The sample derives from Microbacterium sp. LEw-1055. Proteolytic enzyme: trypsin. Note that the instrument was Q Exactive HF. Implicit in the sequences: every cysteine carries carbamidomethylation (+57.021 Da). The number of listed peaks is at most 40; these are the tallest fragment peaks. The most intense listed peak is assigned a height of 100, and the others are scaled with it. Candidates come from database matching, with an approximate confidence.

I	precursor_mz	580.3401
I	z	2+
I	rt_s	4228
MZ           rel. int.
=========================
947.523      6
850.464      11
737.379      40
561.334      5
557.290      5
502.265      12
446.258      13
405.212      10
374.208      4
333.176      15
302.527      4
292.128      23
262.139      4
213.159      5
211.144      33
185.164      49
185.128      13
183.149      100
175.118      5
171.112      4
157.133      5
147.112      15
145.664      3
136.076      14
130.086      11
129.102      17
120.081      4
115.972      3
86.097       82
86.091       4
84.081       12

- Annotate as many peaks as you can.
  147.11 y1+ +K; 262.14 y2+ +D; 333.18 y3+ +A; 446.26 y4+ +I; 737.38 y6+ +YQ; 850.46 y7+ +I; 947.52 y8+ +P; 213.16 b2+ +LV; 129.10 y1-H2O+; 130.09 y1-NH3+; 557.29 y5-NH3+; 185.16 a2+; 157.13 internal IA-CO; 183.15 internal PI-CO; 185.13 internal IA; 211.14 internal PI; 292.13 internal YQ; 374.21 internal PIY; 405.21 internal IYQ; 502.27 internal PIYQ; 84.08 Imm-K-NH3; 86.10 Imm-L/I; 136.08 Imm-Y

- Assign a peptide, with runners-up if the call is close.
  1. LVPIYQIADK 0.99

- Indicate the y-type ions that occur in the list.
  y1, y2, y3, y4, y6, y7 and y8.

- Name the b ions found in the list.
  b2.

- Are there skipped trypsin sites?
  No missed sites.